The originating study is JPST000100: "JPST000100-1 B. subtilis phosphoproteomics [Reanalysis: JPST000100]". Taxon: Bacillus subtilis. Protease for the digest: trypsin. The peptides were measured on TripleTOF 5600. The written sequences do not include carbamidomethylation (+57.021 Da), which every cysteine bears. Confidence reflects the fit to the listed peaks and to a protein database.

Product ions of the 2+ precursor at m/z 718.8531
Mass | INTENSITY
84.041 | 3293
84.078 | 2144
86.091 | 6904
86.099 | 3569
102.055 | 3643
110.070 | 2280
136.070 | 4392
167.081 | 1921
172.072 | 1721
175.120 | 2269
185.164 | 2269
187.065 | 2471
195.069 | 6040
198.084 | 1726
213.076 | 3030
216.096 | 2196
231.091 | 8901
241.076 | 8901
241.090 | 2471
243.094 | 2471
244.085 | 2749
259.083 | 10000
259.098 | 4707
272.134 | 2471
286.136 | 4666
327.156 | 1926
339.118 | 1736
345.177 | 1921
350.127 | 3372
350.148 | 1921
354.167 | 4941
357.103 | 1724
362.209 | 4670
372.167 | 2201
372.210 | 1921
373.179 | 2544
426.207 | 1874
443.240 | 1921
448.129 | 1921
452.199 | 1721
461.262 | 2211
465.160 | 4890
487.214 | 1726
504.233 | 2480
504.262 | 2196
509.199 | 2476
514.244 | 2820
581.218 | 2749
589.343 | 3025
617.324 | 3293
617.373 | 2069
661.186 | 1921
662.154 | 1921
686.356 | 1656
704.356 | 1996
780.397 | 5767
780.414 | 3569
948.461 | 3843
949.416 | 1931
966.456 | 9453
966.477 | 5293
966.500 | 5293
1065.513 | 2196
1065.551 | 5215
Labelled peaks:
* 966.46 = y8
* 780.40 = y6
* 1065.55 = y9
* 354.17 = b3-H2O
* 948.46 = y8-H2O
* 102.06 = a1
* 86.10 = L/I immonium
* 617.32 = y5
* 373.18 = y3-NH3
* 272.13 = y2-NH3
* 175.12 = y1
* 504.26 = y4
Match: EELVGEYLNTNR (confidence 0.99)
PTMs: none | Molecular formula: C61H97N17O23 | Calculated mass: 1435.6943 Da | Mass error: -1.9 ppm | Bonds covered: 6 of 11 | Protein's organism: Bacillus subtilis